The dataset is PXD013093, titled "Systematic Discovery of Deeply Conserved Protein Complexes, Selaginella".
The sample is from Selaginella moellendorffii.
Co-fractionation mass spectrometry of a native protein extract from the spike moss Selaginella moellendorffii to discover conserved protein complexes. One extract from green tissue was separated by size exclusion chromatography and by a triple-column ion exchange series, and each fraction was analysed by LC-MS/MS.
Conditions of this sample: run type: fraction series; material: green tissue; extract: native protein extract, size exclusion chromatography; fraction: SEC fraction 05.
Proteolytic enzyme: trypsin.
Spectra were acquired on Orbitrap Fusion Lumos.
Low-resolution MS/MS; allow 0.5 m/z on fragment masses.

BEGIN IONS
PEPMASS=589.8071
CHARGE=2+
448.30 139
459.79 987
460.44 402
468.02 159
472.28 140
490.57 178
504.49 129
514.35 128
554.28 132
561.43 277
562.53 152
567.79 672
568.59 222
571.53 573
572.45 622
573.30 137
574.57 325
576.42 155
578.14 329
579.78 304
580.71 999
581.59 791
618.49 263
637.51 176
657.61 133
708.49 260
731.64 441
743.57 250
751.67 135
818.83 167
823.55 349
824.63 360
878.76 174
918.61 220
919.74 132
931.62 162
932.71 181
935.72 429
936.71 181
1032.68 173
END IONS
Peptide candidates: {"DGAGFLQELTK": 0.99}
Mods: none
Calculated mass: 1177.5979 Da
Mass error: +1.5 ppm
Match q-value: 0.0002
Precursor neutral mass: 1177.600 Da
Residues whose order the peaks leave open: D1-A3, E8-L9
Peak assignments: b5 448.30, y4 490.57, b6 561.43, precursor-H2O^2 580.71, y5 618.49, y6 731.64, y7 878.76, b9 931.62, y8 935.72, y8 13C 936.71, b10 1032.68